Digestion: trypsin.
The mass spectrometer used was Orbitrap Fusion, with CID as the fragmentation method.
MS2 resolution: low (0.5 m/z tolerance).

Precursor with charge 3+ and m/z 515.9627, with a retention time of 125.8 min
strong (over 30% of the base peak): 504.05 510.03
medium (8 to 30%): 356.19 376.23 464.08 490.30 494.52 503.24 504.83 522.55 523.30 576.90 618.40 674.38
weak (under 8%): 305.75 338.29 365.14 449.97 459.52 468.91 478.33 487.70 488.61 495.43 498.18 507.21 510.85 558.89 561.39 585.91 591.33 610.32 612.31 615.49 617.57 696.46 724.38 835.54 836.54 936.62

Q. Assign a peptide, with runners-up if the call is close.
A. [TMT6plex]-FLTPFTSM[Oxidation]K[TMT6plex], probability 0.99

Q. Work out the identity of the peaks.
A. {"376.23": "y1", "523.30": "y2", "610.32": "y3", "305.75": "y3^2", "356.19": "y4^2", "478.33": "y6^2", "490.30": "b2", "591.33": "b3", "835.54": "b5", "936.62": "b6", "468.91": "b6^2", "503.24": "b7-18^2", "576.90": "b8-18^2 or y8-17^2", "510.03": "precursor-18^3", "836.54": "b5 13C"}

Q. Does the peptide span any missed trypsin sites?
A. Zero.